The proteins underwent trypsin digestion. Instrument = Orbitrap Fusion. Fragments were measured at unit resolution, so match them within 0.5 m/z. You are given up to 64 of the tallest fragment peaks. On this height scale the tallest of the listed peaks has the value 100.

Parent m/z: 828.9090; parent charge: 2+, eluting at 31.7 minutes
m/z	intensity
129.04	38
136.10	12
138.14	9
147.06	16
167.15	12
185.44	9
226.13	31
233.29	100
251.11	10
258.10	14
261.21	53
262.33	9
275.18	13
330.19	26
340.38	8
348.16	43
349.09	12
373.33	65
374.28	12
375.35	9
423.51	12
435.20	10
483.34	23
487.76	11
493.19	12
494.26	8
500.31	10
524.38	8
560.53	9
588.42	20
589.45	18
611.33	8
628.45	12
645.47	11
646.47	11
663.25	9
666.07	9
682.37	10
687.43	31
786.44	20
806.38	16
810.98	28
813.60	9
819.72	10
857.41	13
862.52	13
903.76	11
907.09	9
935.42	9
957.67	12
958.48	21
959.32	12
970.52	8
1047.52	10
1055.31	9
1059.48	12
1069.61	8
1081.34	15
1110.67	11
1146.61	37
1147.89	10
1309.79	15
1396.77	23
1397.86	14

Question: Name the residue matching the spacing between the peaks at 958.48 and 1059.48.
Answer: The distance between the peaks is 101.00, which fits the residue mass of threonine (T), 101.05.

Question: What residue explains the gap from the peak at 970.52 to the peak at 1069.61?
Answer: Observed difference: 99.09. Matching residue: valine (V). Residue mass: 99.07.

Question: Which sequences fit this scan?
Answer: PYSYSTTAVVTNPKE [almost certain, 99%]

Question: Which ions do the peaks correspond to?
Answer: y3 at 373.33, y5 at 588.42, y6 at 687.43, y7 at 786.44, y8 at 857.41, y9 at 958.48, y10 at 1059.48, y11 at 1146.61, y12 at 1309.79, y13 at 1396.77, b2 at 261.21, b3 at 348.16, b9 at 970.52, b10 at 1069.61, b3-H2O at 330.19, b4-H2O at 493.19, a2 at 233.29, a4 at 483.34, imm. Y at 136.10, y3 iso1 at 374.28, y9 iso1 at 959.32, y13 iso1 at 1397.86